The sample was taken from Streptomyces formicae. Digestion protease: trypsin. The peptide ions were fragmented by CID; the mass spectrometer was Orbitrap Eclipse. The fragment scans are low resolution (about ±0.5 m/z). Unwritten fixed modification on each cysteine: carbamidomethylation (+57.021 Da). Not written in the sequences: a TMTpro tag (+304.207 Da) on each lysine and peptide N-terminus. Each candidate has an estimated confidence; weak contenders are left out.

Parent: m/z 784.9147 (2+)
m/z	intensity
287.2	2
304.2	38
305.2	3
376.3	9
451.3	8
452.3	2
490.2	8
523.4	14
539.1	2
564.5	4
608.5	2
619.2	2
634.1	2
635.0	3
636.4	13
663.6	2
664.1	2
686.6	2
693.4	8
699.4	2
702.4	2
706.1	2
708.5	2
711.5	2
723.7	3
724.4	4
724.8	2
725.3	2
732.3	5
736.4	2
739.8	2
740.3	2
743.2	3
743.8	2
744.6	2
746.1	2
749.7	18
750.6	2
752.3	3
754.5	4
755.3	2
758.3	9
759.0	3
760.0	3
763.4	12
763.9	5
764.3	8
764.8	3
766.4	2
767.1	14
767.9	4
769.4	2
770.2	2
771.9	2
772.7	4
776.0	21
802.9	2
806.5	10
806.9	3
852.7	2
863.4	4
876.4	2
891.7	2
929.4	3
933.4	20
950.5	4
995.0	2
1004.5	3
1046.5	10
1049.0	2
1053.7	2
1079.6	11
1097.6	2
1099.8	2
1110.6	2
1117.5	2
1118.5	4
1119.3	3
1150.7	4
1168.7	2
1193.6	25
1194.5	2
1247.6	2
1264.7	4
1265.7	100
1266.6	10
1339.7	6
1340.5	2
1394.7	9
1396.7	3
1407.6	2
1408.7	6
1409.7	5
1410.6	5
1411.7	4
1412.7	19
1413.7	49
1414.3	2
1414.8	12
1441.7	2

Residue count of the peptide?
A total of 12 residues.

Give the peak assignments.
| m/z | ion |
|---|---|
| 304.2 | y2 |
| 376.3 | b1 |
| 490.2 | y4 |
| 523.4 | b2 |
| 608.5 | a3 |
| 619.2 | y5 |
| 636.4 | b3 |
| 693.4 | b4 |
| 763.4 | y7 |
| 776.0 | parent-18(2+) |
| 806.5 | b5 |
| 933.4 | y9 |
| 950.5 | b7 |
| 1046.5 | y10 |
| 1079.6 | b8 |
| 1150.7 | b9 |
| 1193.6 | y11 |
| 1194.5 | y11 M+1 |
| 1247.6 | b10-18 |
| 1265.7 | b10 |
| 1266.6 | b10 M+1 |
| 1394.7 | b11 |

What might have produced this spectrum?
- AFIGLGSEADER	0.99

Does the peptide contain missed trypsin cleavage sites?
None present.